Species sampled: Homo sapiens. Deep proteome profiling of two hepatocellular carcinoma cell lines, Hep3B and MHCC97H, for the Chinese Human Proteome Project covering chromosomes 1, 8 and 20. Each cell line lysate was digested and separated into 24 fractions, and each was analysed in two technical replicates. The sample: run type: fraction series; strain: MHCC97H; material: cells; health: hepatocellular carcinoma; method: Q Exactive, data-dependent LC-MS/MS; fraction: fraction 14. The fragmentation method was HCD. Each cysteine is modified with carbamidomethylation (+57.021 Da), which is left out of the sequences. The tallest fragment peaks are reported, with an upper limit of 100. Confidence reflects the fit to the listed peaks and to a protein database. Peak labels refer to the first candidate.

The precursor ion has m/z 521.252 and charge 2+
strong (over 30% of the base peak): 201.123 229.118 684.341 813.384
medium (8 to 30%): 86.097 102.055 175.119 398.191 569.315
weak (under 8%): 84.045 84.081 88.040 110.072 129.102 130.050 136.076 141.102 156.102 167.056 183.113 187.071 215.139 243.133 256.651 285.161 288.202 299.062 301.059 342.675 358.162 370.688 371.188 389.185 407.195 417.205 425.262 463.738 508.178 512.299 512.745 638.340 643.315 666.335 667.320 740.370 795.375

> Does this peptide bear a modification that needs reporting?
Yes, the following: deamidation on N4.

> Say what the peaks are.
175.119,y(1) +R
288.202,y(2) +I
425.262,y(3) +H
512.299,y(4) +S
256.651,y(4)²⁺
569.315,y(5) +G
285.161,y(5)²⁺
684.341,y(6) +N[+0.9840]
342.675,y(6)²⁺
813.384,y(7) +E
407.195,y(7)²⁺
463.738,y(8)²⁺ +L
229.118,b(2) +DL
358.162,b(3) +E
666.335,y(6)-H2O
667.320,y(6)-NH3
795.375,y(7)-H2O
398.191,y(7)-H2O²⁺
88.040,a(1)
201.123,a(2)
215.139,internal-LE-CO
243.133,internal-LE
84.045,Imm-E-H2O
86.097,Imm-L/I
102.055,Imm-E
110.072,Imm-H

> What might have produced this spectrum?
DLEN[+0.9840]GSHIR
Match confidence: 99%
Could also be: n/a

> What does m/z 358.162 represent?
Identity of m/z 358.162: b(3) - the first 3 residues (DLE), charge 1+.

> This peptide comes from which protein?
DNA replication licensing factor MCM3 (MCM3, P25205), residues 328 to 336.

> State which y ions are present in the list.
y1, y2, y3, y4, y5, y6, y7 and y8.